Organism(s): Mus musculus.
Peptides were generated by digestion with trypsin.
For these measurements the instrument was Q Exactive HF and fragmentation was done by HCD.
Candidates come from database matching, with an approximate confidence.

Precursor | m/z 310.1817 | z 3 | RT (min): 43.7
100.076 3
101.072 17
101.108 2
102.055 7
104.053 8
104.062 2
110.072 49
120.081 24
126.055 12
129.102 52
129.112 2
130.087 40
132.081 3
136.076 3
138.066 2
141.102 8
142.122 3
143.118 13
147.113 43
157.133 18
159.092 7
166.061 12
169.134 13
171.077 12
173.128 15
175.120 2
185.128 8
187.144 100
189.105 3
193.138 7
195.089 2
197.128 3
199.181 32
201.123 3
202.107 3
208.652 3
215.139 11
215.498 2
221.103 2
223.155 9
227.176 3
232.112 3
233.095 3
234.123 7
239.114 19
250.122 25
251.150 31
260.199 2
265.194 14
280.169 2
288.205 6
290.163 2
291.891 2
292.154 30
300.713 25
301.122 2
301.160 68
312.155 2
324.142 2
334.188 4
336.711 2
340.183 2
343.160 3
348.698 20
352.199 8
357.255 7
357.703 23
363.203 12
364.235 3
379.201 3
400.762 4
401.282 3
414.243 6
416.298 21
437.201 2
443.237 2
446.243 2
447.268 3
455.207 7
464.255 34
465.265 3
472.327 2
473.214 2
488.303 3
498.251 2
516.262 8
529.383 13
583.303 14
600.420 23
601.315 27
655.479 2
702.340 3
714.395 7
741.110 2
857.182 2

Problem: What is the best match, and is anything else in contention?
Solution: TLLHTLCK - 99%

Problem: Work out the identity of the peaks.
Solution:
* 101.108 = K immonium
* 110.072 = H immonium
* 129.102 = y1-H2O
* 130.087 = y1-NH3
* 147.113 = y1
* 187.144 = a2
* 197.128 = b2-H2O
* 199.181 = internal LL-CO
* 215.139 = b2
* 221.103 = internal HT-H2O
* 223.155 = internal LH-CO
* 227.176 = internal LL
* 232.112 = y2-H2O
* 233.095 = y2-NH3
* 239.114 = internal HT
* 250.122 = y2
* 251.150 = internal LH
* 292.154 = y5-H2O^2+
* 301.160 = y5^2+
* 334.188 = internal LHT-H2O
* 348.698 = y6-H2O^2+
* 352.199 = internal LHT
* 357.703 = y6^2+
* 363.203 = y3
* 364.235 = internal LLH
* 414.243 = y7^2+
* 446.243 = y4-H2O
* 447.268 = b4-H2O
* 455.207 = internal HTLC
* 464.255 = y4
* 583.303 = y5-H2O
* 601.315 = y5
* 714.395 = y6

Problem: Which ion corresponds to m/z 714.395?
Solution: At m/z 714.395 the ion is y6, which denotes the last 6 residues (LHTLCK), charge 1+.

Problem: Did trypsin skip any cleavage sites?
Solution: None were missed.

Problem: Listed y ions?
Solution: y1, y2, y3, y4, y5, y6 and y7.

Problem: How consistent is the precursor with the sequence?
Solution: m/z (calc) = 310.1810; error = +2.3 ppm.